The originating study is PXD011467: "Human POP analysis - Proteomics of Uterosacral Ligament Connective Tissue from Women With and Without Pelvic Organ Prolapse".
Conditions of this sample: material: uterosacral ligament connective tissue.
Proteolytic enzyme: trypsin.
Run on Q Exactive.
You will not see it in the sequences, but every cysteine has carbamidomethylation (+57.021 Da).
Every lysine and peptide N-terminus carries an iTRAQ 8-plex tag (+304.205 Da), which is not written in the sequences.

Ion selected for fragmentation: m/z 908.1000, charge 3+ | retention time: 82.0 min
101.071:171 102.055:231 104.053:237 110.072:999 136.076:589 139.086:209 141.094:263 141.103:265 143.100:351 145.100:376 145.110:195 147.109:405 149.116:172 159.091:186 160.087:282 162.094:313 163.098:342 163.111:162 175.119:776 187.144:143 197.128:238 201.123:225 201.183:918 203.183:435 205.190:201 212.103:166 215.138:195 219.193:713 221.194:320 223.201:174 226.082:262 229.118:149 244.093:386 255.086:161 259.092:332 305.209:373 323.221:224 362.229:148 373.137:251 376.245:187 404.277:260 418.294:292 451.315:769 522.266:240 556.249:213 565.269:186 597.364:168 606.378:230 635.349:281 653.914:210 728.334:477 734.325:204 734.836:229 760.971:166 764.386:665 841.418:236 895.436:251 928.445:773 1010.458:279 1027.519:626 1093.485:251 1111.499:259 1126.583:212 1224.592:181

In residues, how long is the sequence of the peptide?
Its length is 20 residues.

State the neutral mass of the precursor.
That works out to 2721.278 Da: (m/z − 1.00728) × 3.

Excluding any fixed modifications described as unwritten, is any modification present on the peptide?
Modifications to report: none.

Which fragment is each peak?
- y1 +R, 175.119
- y4 +NFE, 565.269
- y5 +Y, 728.334
- y6 +L, 841.418
- y7 +S, 928.445
- y8 +V, 1027.519
- y9 +V, 1126.583
- b1 +G, 362.229
- b2 +C, 522.266
- b3 +I, 635.349
- b4 +E, 764.386
- b5 +M, 895.436
- b6 +D, 1010.458
- b7 +T, 1111.499
- b8 +L, 1224.592
- b7-H2O, 1093.485
- int NEE, 373.137
- E immonium, 102.055
- M immonium, 104.053
- Y immonium, 136.076
- intact tag, 305.209

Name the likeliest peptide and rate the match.
GCIEMDTLNEEVVSLYNFER
Probability correct: 0.99
Competing matches: none found

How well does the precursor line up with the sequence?
The expected m/z is 908.1050, making the error -5.5 ppm.